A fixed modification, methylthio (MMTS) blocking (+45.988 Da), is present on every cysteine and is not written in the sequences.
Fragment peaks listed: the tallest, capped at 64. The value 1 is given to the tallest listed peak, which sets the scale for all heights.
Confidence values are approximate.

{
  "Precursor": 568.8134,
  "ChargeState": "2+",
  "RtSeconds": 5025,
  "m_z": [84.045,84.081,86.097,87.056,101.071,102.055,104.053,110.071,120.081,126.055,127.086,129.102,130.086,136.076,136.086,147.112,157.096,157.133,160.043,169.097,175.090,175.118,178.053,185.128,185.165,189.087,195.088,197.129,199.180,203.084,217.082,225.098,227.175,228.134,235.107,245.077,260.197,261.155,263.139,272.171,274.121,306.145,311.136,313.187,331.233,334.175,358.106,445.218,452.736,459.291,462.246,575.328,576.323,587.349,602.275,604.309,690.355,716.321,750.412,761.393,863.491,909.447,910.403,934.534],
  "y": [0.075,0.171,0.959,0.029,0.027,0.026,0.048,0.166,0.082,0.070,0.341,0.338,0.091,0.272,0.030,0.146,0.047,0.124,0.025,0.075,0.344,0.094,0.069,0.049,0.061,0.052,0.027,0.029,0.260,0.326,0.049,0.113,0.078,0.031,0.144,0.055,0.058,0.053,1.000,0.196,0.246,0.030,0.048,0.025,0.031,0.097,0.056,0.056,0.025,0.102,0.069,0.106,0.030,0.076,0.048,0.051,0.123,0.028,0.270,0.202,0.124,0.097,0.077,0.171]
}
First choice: AMALYQGAALK
Probability correct: 0.90
Modifications: none
Backbone bonds with an ion: 8 of 10
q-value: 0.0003
From protein: ERAD-associated E3 ubiquitin-protein ligase component HRD3 (HRD3, Q05787)
Position in protein: 615-625
Taxon: Saccharomyces cerevisiae
Neutral mass: 1135.612 Da
Residues the ladder does not order: A1-M2, G7-A8
Fragment matches: 84.045 [Imm-Q-NH3]; 84.081 [Imm-K-NH3]; 86.097 [Imm-L/I]; 101.071 [Imm-Q]; 104.053 [Imm-M]; 129.102 [y1-H2O]; 130.086 [y1-NH3]; 136.076 [Imm-Y]; 147.112 [y1]; 175.090 [a2]; 203.084 [b2]; 260.197 [y2]; 274.121 [b3]; 313.187 [int(GAAL)]; 331.233 [y3]; 459.291 [y5]; 587.349 [y6]; 750.412 [y7]; 863.491 [y8]; 934.534 [y9]

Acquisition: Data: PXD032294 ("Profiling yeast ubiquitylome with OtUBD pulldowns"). Species of origin: Saccharomyces cerevisiae. Proteins were digested with trypsin. Measured on Q Exactive.